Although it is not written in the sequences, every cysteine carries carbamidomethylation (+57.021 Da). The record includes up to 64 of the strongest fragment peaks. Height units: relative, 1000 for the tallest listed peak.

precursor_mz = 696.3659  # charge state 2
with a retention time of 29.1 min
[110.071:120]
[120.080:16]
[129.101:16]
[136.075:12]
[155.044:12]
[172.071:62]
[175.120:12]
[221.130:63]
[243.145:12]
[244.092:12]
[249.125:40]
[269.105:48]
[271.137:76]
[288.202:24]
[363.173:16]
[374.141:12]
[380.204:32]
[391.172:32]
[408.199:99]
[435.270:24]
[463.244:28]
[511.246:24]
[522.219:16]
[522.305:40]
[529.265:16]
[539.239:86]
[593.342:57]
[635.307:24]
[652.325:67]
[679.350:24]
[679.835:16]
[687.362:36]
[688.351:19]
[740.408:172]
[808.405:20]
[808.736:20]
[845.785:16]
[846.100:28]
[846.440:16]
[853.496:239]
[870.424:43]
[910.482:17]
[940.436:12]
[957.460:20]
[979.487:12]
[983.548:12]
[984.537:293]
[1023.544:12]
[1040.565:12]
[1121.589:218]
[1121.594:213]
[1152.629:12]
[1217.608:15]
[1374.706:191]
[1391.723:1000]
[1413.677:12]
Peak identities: 110.071 -> H immonium | 120.080 -> F immonium | 155.044 -> b2-17 | 172.071 -> b2 | 175.120 -> y1 | 243.145 -> a3 | 269.105 -> internal HM | 271.137 -> b3 | 288.202 -> y2 | 380.204 -> a4 | 391.172 -> b4-17 | 408.199 -> b4 | 435.270 -> y3 | 511.246 -> a5 | 522.219 -> b5-17 | 522.305 -> y4 | 539.239 -> b5 | 593.342 -> y5 | 635.307 -> b6-17 | 652.325 -> b6 | 687.362 -> precursor-18^2 | 740.408 -> y6 | 853.496 -> y7 | 870.424 -> b8 | 940.436 -> b9-17 | 957.460 -> b9 | 984.537 -> y8 | 1121.594 -> y9 | 1217.608 -> b11 | 1391.723 -> precursor
Leading candidate: NGVHMIFASFIR
Confidence in the match: 0.99
Next best: nothing close
Mass error: -0.5 ppm
Intensity explained: 77%
Bonds covered: 10 of 11
Stretches of unproven order: N1-G2

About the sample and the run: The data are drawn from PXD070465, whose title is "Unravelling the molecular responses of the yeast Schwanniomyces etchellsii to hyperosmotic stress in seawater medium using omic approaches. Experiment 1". Experimental condition: organism: Schwanniomyces etchellsii; strain: CECT 11406; material: yeast cells. Digested with trypsin. Acquired on TripleTOF 6600+.